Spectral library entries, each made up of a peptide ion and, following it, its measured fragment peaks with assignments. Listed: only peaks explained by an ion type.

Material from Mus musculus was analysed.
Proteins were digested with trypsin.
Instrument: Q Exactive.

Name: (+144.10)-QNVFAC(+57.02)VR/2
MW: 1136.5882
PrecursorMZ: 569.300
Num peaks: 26
120.081 13 imm. F
133.043 14 imm. C(cam)
145.108 69 intact tag
158.092 15 y1-NH3
175.119 63 y1
245.172 17 a1
257.161 13 y2-NH3
273.168 33 b1
274.187 11 y2
379.144 12 internal FAC(+57.02)
387.211 33 b2
417.191 20 y3-NH3
432.222 17 internal NVFA
434.218 9 y3
458.284 19 a3
486.280 36 b3
488.229 9 y4-NH3
505.255 21 y4
560.789 39 prec-NH3^2
633.348 20 b4
635.297 9 y5-NH3
652.324 57 y5
704.386 23 b5
751.392 32 y6
848.407 13 y7-NH3
865.435 100 y7
ID confidence: 0.99